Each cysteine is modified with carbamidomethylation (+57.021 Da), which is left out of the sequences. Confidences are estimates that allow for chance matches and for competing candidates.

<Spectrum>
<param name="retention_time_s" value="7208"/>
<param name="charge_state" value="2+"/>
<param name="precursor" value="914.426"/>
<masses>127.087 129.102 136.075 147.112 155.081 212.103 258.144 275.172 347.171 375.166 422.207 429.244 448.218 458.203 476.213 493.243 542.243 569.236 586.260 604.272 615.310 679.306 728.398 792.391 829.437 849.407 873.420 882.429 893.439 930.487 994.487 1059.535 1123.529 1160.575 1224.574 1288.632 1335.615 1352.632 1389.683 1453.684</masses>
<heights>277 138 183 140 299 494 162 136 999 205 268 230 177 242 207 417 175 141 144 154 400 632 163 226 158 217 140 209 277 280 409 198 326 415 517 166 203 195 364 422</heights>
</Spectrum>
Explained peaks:
a2 127.087
y1-18 129.102
immonium Y 136.075
y1 147.112
b2 155.081
b3 212.103
y2-17 258.144
y2 275.172
a4 347.171
b4 375.166
y3 422.207
y4-64 429.244
a5 448.218
b5-18 458.203
b5 476.213
y4 493.243
b6-18 586.260
b6 604.272
y6-64 615.310
y6 679.306
y7-64 728.398
y7 792.391
y8-64 829.437
precursor-64^2 882.429
y8 893.439
y9-64 930.487
y9 994.487
y10-64 1059.535
y10 1123.529
y11-64 1160.575
y11 1224.574
y12-64 1288.632
b13 1335.615
y12 1352.632
y13-64 1389.683
y13 1453.684
Suggested sequence: GPGYTQTETTLGEAM(ox)QK (0.99)
Modified residues: oxidation on M15
Chemical formula: C76H122N20O30S
Share of listed intensity explained: 94%
Taxon: Danio rerio
Precursor neutral mass: 1826.837 Da

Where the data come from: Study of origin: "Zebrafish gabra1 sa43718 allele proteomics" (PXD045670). The sample was obtained from Danio rerio. Experimental condition: material: whole brain homogenate. Proteins were proteolysed with trypsin. Analysis was carried out on Q Exactive.